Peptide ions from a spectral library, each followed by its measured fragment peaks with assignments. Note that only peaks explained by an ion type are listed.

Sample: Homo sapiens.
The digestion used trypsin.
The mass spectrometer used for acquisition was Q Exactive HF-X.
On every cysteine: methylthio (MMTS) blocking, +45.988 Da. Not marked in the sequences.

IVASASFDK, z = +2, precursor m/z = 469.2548
Mz=120.0810 | intensity=375 | ion=imm(F)
Mz=129.1020 | intensity=655 | ion=y1-H2O
Mz=130.0870 | intensity=218 | ion=y1-NH3
Mz=147.1130 | intensity=507 | ion=y1
Mz=185.1650 | intensity=1000 | ion=a2
Mz=213.1600 | intensity=277 | ion=b2
Mz=262.1390 | intensity=394 | ion=y2
Mz=409.2080 | intensity=130 | ion=y3
Mz=567.2810 | intensity=160 | ion=y5
Mz=654.3090 | intensity=187 | ion=y6
Mz=725.3470 | intensity=462 | ion=y7
Confidence: 0.99

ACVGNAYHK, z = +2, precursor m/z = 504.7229
Mz=110.0720 | intensity=658 | ion=imm(H)
Mz=129.1020 | intensity=743 | ion=y1-H2O
Mz=130.0870 | intensity=288 | ion=y1-NH3
Mz=136.0760 | intensity=109 | ion=imm(Y)
Mz=147.1130 | intensity=597 | ion=y1
Mz=193.0460 | intensity=1000 | ion=a2
Mz=221.0410 | intensity=632 | ion=b2
Mz=243.1080 | intensity=131 | ion=internal GNA
Mz=266.1610 | intensity=308 | ion=y2-H2O
Mz=284.1720 | intensity=537 | ion=y2
Mz=447.2350 | intensity=196 | ion=y3
Mz=518.2720 | intensity=160 | ion=y4
Mz=672.3130 | intensity=140 | ion=y6-NH3
Mz=689.3370 | intensity=918 | ion=y6
Mz=788.4030 | intensity=356 | ion=y7
Confidence: 0.99